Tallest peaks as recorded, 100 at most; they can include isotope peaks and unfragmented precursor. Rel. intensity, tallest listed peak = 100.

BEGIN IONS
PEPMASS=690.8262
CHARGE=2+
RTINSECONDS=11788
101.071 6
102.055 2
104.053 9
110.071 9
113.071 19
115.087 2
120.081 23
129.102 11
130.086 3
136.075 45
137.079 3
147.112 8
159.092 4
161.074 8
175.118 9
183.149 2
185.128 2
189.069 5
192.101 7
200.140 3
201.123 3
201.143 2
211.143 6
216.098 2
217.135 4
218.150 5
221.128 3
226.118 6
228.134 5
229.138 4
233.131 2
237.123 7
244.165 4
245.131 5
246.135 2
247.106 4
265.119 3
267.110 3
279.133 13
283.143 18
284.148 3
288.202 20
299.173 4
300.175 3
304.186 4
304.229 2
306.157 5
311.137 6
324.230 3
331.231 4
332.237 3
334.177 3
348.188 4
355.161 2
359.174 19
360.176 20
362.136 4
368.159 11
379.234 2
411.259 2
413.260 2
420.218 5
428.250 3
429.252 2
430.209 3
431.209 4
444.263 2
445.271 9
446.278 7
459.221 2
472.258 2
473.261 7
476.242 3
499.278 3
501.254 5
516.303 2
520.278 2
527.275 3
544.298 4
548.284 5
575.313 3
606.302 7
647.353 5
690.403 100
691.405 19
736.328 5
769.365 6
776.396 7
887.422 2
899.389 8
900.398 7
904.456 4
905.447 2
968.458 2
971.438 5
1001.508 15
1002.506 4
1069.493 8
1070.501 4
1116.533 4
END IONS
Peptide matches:
- YTDPQEVLEMR (99%)
PTMs: none | Formula: C59H93N15O21S | Monoisotopic mass: 1379.6391 Da | Precursor error: -0.9 ppm | Explained intensity: 22% | Source protein: Adducin 2 (ADD2, A0A2R8MXG8) | Residues: 508-518 | Protein's organism: Callithrix jacchus | Order not fixed by the main ion series: Y1-T2, L8-E9
Ion assignments:
175.12 y1
306.16 y2
548.28 y4
647.35 y5
776.40 y6
904.46 y7
1001.51 y8
501.25 y8++
1116.53 y9
265.12 b2
887.42 y7-NH3
247.11 b2-H2O
362.14 b3-H2O
237.12 a2
355.16 internal-PQE
101.07 immonium Q
102.06 immonium E
104.05 immonium M
136.08 immonium Y
137.08 immonium Y 13C
1002.51 y8 13C

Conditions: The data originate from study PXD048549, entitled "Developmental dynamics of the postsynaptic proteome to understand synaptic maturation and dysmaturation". Species listed for the study: Callithrix jacchus and Mus musculus. Sample conditions: health: normal; time: adult; extract: postsynaptic density fraction. Cleaved with trypsin. Mass spectrometer Q Exactive HF-X, fragmentation HCD.